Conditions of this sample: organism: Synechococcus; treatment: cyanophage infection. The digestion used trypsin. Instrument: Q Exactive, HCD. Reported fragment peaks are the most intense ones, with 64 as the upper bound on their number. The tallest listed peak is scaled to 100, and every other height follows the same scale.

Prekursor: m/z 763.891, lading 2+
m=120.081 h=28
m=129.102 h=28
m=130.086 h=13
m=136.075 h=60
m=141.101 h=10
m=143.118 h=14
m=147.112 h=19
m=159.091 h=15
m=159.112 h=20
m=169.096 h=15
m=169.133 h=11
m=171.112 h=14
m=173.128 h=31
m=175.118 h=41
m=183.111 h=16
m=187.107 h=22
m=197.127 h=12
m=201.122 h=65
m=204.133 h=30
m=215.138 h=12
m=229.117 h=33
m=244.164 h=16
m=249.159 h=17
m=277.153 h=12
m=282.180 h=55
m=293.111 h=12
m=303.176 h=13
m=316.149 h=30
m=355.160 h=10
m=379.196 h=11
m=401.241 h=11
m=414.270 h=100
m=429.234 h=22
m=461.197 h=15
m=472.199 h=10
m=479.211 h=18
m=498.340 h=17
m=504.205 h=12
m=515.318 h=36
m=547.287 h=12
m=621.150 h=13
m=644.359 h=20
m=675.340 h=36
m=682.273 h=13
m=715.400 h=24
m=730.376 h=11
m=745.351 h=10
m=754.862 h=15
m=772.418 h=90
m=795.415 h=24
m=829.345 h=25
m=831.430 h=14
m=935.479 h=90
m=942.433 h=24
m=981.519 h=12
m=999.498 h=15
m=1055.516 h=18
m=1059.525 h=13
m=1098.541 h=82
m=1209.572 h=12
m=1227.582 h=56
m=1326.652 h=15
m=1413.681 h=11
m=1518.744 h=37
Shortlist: no peptide assigned
Measured neutral mass: 1525.767 Da